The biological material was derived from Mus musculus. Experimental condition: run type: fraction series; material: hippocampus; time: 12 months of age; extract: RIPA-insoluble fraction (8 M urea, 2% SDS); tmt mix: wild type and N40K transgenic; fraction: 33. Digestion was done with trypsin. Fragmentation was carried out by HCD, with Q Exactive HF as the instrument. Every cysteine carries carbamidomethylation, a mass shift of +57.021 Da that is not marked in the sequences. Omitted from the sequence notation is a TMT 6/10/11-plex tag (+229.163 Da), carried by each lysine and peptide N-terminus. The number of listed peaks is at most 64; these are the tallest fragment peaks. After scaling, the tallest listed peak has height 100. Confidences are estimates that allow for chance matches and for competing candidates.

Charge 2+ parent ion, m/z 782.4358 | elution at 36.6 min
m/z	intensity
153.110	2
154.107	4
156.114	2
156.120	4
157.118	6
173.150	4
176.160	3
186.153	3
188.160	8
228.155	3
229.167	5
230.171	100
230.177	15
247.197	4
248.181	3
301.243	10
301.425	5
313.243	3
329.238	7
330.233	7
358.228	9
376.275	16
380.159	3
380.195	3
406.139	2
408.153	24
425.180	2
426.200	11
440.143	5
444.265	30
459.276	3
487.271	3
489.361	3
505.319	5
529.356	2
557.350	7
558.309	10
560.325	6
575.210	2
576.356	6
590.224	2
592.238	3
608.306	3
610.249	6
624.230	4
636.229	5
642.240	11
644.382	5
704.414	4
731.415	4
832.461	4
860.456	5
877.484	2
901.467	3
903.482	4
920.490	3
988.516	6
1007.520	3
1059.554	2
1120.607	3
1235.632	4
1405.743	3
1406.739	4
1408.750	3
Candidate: VDLSSEQAEK 0.99
Formula: C61[13C]8H116N14[15N]2O24
Calculated monoisotopic mass: 1562.8557 Da
Precursor mass error: +0.8 ppm
Intensity explained: 51%
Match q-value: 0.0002
Organism: Mus musculus
Matched peaks: 230.17: cleaved tag; 301.24: a1; 329.24: b1; 376.28: y1; 444.27: b2; 505.32: y2; 529.36: a3; 557.35: b3; 576.36: y3; 644.38: b4; 704.41: y4; 731.42: b5; 832.46: a6; 860.46: b6; 920.49: y6; 988.52: b7; 1007.52: y7; 1059.55: b8; 1120.61: y8; 1235.63: y9